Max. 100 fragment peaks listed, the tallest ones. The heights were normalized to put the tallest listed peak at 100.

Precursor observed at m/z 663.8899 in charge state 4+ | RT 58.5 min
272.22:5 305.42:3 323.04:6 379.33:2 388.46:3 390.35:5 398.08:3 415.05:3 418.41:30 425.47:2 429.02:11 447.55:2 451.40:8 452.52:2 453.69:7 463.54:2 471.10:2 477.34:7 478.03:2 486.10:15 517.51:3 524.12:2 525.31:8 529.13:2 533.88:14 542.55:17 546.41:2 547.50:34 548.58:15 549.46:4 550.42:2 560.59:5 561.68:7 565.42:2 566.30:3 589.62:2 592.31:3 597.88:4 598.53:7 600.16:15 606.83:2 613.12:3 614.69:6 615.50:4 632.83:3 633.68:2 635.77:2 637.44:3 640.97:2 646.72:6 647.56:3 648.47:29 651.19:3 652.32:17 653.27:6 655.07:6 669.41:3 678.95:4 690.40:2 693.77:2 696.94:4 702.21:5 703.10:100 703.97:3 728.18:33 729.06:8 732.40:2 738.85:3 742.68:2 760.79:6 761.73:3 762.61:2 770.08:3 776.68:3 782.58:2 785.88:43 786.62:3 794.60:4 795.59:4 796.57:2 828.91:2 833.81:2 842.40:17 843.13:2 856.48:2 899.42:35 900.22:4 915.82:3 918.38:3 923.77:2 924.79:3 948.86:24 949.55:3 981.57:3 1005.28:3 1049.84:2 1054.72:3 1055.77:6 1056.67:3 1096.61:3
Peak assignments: 703.10 (y16+++); 785.88 (y11++); 899.42 (y13++); 547.50 (b2); 728.18 (y10++); 648.47 (b9++); 948.86 (y14++); 842.40 (y12++); 542.55 (b7++); 600.16 (b8++); 486.10 (b6++); 548.58 (b2 isotope); 429.02 (b5++); 451.40 (y1); 856.48 (b5); 452.52 (y1 isotope)
Assignment: NK(+304.21)PIVNIDPQTAELNHLK(+304.21)
ID confidence: 99%
Mods: a TMTpro tag on K2 and a TMTpro tag on K18
Formula: C106[13C]14H200N28[15N]4O34
Share of listed intensity explained: 54%
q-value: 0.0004
Taxon: Homo sapiens
Order not shown by the fragments: N1-K2, P3-I4, Q10-L17

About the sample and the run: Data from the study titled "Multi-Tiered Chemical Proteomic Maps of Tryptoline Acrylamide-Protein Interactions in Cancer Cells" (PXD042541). The sample analysed here came from Homo sapiens. Conditions of this sample: strain: Ramos; material: cells. Digestion of the proteins employed trypsin. Fragmentation was done with CID. MS2 resolution: low (0.5 m/z tolerance).